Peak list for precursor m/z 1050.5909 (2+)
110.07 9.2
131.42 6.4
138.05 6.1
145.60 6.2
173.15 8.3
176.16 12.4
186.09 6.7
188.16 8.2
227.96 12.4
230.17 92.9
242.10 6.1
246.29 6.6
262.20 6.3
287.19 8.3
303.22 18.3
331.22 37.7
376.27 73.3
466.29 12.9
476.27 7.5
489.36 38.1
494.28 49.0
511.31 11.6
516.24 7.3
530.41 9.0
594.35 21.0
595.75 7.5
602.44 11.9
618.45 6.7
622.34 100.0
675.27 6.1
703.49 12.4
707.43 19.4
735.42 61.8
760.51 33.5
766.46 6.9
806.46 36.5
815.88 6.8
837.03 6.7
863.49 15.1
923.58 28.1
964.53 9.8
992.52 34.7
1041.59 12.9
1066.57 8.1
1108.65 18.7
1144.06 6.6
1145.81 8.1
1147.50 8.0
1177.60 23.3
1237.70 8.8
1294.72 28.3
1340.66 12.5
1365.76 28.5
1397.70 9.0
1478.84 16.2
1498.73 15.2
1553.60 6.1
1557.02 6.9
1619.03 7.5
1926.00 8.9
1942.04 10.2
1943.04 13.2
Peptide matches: {"[+229.1629]-TYQLAGEGQYGTLLK[+229.1629]": "99%"}
Mods: a TMT 6/10/11-plex tag on the N-terminus and a TMT 6/10/11-plex tag on K15
Elemental formula: C90[13C]8H156N20[15N]2O28
Precursor error: +0.2 ppm
Matched intensity: 78%
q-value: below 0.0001
Protein's organism: Drosophila melanogaster
Observed mass: 2099.167 Da
Peak labels: 186.09: int(GQ), 230.17: tag ion, 303.22: a1, 331.22: b1, 376.27: y1, 466.29: a2, 476.27: b2-H2O, 489.36: y2, 494.28: b2, 594.35: a3, 602.44: y3, 622.34: b3, 703.49: y4, 707.43: a4, 735.42: b4, 760.51: y5, 806.46: b5, 863.49: b6, 923.58: y6, 964.53: a7, 992.52: b7, 1041.59: prec-H2O^2+, 1108.65: y8, 1177.60: b9, 1237.70: y9, 1294.72: y10, 1340.66: b10, 1365.76: y11, 1397.70: b11, 1478.84: y12, 1498.73: b12

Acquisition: Derived from Drosophila melanogaster. Sample conditions: material: embryos; time: 18-24 h after egg laying; extract: anti-HA immunoprecipitation; mixed conditions: BRWD3-HA IP and Oregon-R control IP, 3 replicates each. The protein sample was treated with trypsin for digestion. The fragmentation method was HCD, and the measurements were made on Orbitrap Fusion.